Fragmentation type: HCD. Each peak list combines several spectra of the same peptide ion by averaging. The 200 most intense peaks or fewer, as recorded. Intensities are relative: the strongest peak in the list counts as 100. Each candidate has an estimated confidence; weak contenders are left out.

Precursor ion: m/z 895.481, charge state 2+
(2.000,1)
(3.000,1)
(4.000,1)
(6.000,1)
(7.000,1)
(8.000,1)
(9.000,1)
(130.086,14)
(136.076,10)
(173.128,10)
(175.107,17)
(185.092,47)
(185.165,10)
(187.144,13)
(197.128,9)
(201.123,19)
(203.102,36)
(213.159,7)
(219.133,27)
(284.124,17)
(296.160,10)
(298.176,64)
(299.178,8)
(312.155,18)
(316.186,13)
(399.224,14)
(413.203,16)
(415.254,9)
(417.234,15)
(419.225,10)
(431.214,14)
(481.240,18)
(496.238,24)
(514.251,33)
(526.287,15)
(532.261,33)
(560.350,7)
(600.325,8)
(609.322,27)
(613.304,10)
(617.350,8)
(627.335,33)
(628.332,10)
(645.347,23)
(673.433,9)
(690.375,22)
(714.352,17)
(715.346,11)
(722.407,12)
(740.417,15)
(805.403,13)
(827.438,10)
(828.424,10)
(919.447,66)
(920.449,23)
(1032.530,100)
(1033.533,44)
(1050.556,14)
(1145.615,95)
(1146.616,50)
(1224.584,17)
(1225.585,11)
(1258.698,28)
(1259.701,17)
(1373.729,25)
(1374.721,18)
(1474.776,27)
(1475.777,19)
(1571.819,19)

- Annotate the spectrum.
  219.133: y2 +LS | 690.375: y6 | 805.403: y7 +D | 919.447: y8 +N | 1032.530: y9 +I | 1145.615: y10 +I | 1258.698: y11 +I | 1373.729: y12 +D | 1474.776: y13 +T | 203.102: b2 +TT | 316.186: b3 +L | 417.234: b4 +T | 532.261: b5 +D | 645.347: b6 +I | 1571.819: b14 | 201.123: y2-18 | 185.092: b2-18 | 298.176: b3-18 | 399.224: b4-18 | 514.251: b5-18 | 627.335: b6-18 | 740.417: b7-18 | 175.107: a2 | 617.350: a6 | 185.165: internal VL-28 | 213.159: internal VL | 431.214: internal TLTD | 299.178: b3-18+i | 628.332: b6-18+i | 920.449: y8+i | 1033.533: y9+i | 1146.616: y10+i | 1259.701: y11+i | 1374.721: y12+i | 1475.777: y13+i

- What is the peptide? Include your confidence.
  TTLTDIIINDRESVLS - secure, 99%